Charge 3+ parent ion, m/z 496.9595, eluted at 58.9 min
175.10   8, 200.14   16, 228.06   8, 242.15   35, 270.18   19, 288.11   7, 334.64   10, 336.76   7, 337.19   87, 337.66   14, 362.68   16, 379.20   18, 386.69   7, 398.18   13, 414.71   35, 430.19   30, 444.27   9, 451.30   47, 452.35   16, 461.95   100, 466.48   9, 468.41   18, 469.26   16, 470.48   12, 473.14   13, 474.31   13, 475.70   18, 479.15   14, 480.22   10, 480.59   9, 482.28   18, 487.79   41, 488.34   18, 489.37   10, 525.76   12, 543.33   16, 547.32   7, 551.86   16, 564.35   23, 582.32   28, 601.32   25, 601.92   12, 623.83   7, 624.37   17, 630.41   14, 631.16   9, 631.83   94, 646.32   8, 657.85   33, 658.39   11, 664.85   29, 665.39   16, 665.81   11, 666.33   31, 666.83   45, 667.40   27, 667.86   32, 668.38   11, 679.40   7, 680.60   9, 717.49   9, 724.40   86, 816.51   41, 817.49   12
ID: (tmtpro)-RPDVAVC(cam)VLR 0.99
PTMs: a TMTpro tag on the N-terminus and carbamidomethylation on C7
Calculated monoisotopic mass: 1487.8567 Da
Error: -0.0 ppm
Intensity explained: 20%
Bond coverage: 8 of 9
Observed mass: 1487.857 Da
Interpreted peaks: 175.10 = y1, 288.11 = y2, 547.32 = y4, 646.32 = y5, 717.49 = y6, 816.51 = y7, 466.48 = y8^2+, 337.19 = b3^2+, 386.69 = b4^2+, 551.86 = b7^2+, 601.32 = b8^2+, 657.85 = b9^2+, 270.18 = y2-H2O, 817.49 = y7 M+1

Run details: The sample derives from Streptomyces formicae. Sample conditions: material: whole-cell biomass; medium: SFM agar; time: 5 days growth. Digest: trypsin. Mass spectrometer Orbitrap Eclipse, fragmentation CID. Fragments were measured at unit resolution, so match them within 0.5 m/z.